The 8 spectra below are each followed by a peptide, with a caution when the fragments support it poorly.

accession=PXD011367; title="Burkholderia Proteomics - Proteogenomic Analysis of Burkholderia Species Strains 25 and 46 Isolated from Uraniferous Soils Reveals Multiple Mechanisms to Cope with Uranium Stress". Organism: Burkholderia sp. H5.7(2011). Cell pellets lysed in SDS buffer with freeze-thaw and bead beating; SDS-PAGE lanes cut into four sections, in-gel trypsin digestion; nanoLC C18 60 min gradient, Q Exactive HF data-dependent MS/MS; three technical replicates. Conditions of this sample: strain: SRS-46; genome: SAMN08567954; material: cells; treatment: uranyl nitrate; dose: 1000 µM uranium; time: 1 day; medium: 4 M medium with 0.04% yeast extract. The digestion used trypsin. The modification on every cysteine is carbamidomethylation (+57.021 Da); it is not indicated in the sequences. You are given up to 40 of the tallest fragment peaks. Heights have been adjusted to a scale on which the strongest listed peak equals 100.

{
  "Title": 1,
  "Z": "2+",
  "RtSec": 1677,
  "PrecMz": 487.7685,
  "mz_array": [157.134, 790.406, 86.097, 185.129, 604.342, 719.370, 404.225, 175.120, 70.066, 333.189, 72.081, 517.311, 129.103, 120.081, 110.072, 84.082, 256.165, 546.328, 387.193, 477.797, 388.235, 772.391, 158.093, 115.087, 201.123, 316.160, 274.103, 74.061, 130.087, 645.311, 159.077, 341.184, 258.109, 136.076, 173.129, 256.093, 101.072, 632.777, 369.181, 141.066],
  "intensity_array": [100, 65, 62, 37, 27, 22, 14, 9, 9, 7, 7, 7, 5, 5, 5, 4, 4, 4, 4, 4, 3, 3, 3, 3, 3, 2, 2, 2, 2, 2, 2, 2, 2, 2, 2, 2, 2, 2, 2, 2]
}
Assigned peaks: [(175.12, "y1 +R"), (333.19, "y3 +GT"), (404.23, "y4 +A"), (517.31, "y5 +L"), (604.34, "y6 +S"), (719.37, "y7 +D"), (790.41, "y8 +A"), (185.13, "b2 +AI"), (256.17, "b3 +A"), (158.09, "y1-NH3"), (316.16, "y3-NH3"), (772.39, "y8-H2O"), (157.13, "a2"), (141.07, "int GT-H2O"), (159.08, "int GT"), (173.13, "int SL-CO"), (201.12, "int SL"), (256.09, "int ADS-H2O"), (274.10, "int ADS"), (74.06, "T immonium"), (86.10, "L/I immonium")]
Candidate: AIADSLAGTR
Match probability: 99%
Runners-up: n/a
Intensity explained: 85%
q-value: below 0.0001

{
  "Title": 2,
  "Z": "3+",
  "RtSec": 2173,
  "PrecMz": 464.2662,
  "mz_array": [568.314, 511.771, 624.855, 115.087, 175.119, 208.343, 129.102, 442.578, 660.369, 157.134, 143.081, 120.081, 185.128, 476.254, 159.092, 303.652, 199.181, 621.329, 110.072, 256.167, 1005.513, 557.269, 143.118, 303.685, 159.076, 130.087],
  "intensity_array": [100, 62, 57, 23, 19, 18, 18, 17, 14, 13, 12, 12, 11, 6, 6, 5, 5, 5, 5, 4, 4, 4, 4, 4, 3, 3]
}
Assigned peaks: [(175.12, "y1 +R"), (476.25, "y7++"), (511.77, "y8++ +A"), (568.31, "y9++ +L"), (624.86, "y10++ +I"), (660.37, "y11++ +A"), (143.08, "b2 +AA"), (256.17, "b3 +I"), (1005.51, "y8-NH3"), (115.09, "a2"), (157.13, "int AI-CO"), (185.13, "int AI")]
Candidate: AAILALRNETYR
Match probability: 99%
Runners-up: n/a
Intensity explained: 75%
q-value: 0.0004

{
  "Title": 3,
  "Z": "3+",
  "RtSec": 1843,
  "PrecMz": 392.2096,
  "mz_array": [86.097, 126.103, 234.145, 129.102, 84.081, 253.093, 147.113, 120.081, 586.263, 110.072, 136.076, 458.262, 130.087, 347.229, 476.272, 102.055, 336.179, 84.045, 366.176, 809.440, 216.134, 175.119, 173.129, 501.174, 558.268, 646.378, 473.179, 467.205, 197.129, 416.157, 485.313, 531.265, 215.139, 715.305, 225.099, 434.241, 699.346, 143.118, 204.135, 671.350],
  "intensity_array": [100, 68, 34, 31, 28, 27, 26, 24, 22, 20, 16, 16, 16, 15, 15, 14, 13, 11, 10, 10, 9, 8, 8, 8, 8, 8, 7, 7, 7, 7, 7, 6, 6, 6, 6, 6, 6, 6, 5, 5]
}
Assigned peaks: [(147.11, "y1 +K"), (234.15, "y2 +S"), (347.23, "y3 +L"), (476.27, "y4 +E"), (646.38, "y6 +GI"), (809.44, "y7 +Y"), (531.27, "y9++ +DH"), (366.18, "b3 +LDH"), (586.26, "b5 +YG"), (699.35, "b6 +I"), (129.10, "y1-H2O"), (130.09, "y1-NH3"), (216.13, "y2-H2O"), (458.26, "y4-H2O"), (558.27, "a5"), (671.35, "a6"), (225.10, "int DH-CO"), (253.09, "int DH"), (416.16, "int DHY"), (473.18, "int DHYG"), (84.05, "E-H2O immonium"), (84.08, "K-NH3 immonium"), (86.10, "L/I immonium"), (102.06, "E immonium"), (110.07, "H immonium"), (136.08, "Y immonium")]
Candidate: LDHYGIELSK
Match probability: 99%
Runners-up: n/a
Intensity explained: 73%
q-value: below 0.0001

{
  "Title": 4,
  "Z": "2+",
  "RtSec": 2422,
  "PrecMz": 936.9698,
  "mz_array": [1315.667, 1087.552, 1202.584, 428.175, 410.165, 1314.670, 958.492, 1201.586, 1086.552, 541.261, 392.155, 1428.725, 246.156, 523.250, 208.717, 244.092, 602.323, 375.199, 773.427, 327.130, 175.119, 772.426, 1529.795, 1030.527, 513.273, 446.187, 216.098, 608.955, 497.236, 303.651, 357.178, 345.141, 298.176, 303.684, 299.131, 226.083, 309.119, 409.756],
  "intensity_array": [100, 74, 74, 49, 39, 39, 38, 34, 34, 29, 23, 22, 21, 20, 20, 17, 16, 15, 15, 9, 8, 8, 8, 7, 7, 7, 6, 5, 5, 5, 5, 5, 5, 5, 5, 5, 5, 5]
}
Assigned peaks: [(175.12, "y1 +R"), (246.16, "y2 +A"), (375.20, "y3 +E"), (602.32, "y5 +NI"), (772.43, "y7 +AV"), (958.49, "y9 +GE"), (1086.55, "y11 +GA"), (1201.59, "y12 +D"), (1314.67, "y13 +I"), (244.09, "b2 +EN"), (345.14, "b3 +T"), (446.19, "b4 +T"), (226.08, "b2-H2O"), (327.13, "b3-H2O"), (428.18, "b4-H2O"), (541.26, "b5-H2O"), (216.10, "a2"), (357.18, "int NIE")]
Candidate: ENTTIIDGAGEAVNIEAR
Match probability: 99%
Runners-up: n/a
Intensity explained: 43%
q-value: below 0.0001

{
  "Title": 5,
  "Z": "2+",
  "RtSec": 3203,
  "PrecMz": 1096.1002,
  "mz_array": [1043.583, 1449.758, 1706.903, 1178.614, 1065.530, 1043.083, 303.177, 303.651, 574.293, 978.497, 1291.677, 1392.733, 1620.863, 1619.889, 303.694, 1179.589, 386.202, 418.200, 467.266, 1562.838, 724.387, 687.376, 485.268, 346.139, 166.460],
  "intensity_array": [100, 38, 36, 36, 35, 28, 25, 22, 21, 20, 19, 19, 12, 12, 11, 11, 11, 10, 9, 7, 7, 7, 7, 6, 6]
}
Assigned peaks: [(303.18, "y3 +AGR"), (418.20, "y4 +D"), (574.29, "y6 +GV"), (687.38, "y7 +I"), (978.50, "y10 +GAY"), (1065.53, "y11 +S"), (1178.61, "y12 +L"), (1392.73, "y14 +TL"), (1449.76, "y15 +G"), (1562.84, "y16 +L"), (1706.90, "y18 +SG"), (386.20, "b5"), (485.27, "b6 +V")]
Candidate: VGATGVSGLGTLLSGAYIGVDAGR
Match probability: 90%
Runners-up: n/a
Intensity explained: 53%
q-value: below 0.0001

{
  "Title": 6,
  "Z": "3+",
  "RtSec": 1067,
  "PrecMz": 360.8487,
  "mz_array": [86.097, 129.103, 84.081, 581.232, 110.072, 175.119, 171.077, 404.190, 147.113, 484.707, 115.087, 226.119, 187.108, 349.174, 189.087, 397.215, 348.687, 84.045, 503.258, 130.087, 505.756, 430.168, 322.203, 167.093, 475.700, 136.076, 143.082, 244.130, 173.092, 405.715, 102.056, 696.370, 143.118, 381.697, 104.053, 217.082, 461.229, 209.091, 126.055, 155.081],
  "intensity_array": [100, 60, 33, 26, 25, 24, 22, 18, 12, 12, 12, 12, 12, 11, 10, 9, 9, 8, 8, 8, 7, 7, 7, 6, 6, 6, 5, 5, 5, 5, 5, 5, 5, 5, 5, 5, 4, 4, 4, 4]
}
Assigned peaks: [(147.11, "y1 +K"), (696.37, "y6"), (348.69, "y6++"), (397.22, "y7++ +P"), (217.08, "b2 +SE"), (129.10, "y1-H2O"), (130.09, "y1-NH3"), (189.09, "a2"), (84.05, "E-H2O immonium"), (84.08, "K-NH3 immonium"), (102.06, "E immonium"), (110.07, "H immonium")]
Candidate: SEAPHESPVK
Match probability: 90%
Runners-up: n/a
Intensity explained: 35%
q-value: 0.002

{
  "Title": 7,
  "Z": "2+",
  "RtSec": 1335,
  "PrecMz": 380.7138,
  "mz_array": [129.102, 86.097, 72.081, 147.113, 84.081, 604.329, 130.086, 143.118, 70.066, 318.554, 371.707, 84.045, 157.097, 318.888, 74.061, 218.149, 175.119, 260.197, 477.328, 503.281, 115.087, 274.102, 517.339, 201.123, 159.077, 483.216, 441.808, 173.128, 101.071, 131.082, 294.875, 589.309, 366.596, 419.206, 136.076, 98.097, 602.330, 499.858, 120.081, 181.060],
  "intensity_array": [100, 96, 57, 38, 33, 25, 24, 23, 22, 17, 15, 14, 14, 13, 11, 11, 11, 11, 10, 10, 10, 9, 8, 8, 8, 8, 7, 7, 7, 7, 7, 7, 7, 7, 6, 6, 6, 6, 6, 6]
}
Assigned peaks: [(147.11, "y1 +K"), (218.15, "y2 +A"), (503.28, "y5 +GDL"), (604.33, "y6 +T"), (157.10, "b2 +GV"), (130.09, "y1-NH3"), (201.12, "y2-NH3"), (129.10, "a2"), (371.71, "p-H2O++"), (131.08, "int TG-CO"), (159.08, "int TG"), (274.10, "int TGD"), (72.08, "V immonium"), (74.06, "T immonium"), (84.08, "K-NH3 immonium"), (86.10, "L/I immonium")]
Candidate: GVTGDLAK
Match probability: 65%
Runners-up: n/a

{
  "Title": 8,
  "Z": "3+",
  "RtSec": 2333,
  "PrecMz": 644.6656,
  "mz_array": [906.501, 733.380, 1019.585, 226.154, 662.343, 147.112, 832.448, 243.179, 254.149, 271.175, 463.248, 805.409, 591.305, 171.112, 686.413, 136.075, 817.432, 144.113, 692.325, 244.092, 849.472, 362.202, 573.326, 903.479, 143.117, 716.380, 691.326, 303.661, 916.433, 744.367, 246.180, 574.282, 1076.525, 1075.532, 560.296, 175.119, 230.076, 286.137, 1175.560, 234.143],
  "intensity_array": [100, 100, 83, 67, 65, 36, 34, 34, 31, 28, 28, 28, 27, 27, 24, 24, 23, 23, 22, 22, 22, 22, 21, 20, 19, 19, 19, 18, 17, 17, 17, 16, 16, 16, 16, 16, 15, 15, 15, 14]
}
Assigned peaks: -
Candidate: unidentified